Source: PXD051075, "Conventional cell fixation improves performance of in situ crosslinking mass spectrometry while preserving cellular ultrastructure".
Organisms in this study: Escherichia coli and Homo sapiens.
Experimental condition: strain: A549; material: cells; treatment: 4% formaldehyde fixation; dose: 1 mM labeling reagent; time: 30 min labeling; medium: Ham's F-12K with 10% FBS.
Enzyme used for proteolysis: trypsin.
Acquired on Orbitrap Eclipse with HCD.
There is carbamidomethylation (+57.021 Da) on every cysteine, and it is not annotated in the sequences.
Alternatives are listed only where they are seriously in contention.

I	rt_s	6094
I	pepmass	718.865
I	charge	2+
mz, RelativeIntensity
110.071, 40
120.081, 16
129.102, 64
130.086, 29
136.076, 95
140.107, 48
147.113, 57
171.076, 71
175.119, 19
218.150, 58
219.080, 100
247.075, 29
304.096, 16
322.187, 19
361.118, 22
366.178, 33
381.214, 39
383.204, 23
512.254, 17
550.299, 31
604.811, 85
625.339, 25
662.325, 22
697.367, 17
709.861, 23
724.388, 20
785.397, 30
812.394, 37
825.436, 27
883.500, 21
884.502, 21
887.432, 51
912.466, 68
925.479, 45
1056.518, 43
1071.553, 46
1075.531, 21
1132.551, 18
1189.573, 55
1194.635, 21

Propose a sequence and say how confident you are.
LDHK[Propionyl]FDLMYAK (good, 90%)

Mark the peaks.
[(136.076, "imm. Y"), (604.811, "y9^2"), (129.102, "y1-H2O"), (218.150, "y2"), (147.113, "y1"), (887.432, "y7"), (1071.553, "y8"), (925.479, "b7"), (1056.518, "b8"), (110.071, "imm. H"), (381.214, "y3"), (812.394, "b6"), (366.178, "b3"), (550.299, "b4"), (130.086, "y1-NH3"), (625.339, "y5"), (709.861, "p-H2O^2"), (662.325, "y10^2"), (322.187, "int(HK[Propionyl])"), (512.254, "y4"), (697.367, "b5"), (120.081, "imm. F")]

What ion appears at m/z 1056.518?
The peak at m/z 1056.518 is assigned to b8, which represents the first 8 residues (LDHKFDLM), charge 1+.

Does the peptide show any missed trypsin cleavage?
None were missed.